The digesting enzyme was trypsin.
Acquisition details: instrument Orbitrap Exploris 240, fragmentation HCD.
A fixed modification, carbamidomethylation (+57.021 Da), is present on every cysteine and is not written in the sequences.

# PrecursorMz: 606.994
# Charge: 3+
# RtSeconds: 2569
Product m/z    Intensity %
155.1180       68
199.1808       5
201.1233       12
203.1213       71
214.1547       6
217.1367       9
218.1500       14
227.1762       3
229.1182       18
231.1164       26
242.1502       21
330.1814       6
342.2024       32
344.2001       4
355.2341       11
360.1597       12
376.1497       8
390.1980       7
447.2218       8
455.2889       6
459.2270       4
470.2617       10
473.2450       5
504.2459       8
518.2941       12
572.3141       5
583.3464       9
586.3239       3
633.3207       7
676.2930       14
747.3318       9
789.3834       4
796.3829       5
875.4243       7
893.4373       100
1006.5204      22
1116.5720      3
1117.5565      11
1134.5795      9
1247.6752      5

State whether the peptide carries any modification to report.
None to report.

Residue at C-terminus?
K = lysine.

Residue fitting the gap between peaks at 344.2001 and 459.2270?
Gap of 115.0269 observed, consistent with residue mass 115.0269 for aspartate (D).

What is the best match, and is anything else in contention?
VMLDLLQIPYDKGDAK (0.99)

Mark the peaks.
int LL-CO 199.1808
y2-NH3 201.1233
a2 203.1213
int LQ-CO 214.1547
y2 218.1500
int LL 227.1762
int LD 229.1182
b2 231.1164
int LQ 242.1502
int LDL 342.2024
b3 344.2001
int LLQ 355.2341
int MLD 360.1597
int PYD 376.1497
y4 390.1980
y8^2 447.2218
int LDLL 455.2889
b4 459.2270
int DLLQ 470.2617
int MLDL 473.2450
int PYDK 504.2459
y5 518.2941
b5 572.3141
y6 633.3207
int PYDKGD 676.2930
y7 796.3829
y8-H2O 875.4243
y8 893.4373
y9 1006.5204
y10-H2O 1116.5720
y10-NH3 1117.5565
y10 1134.5795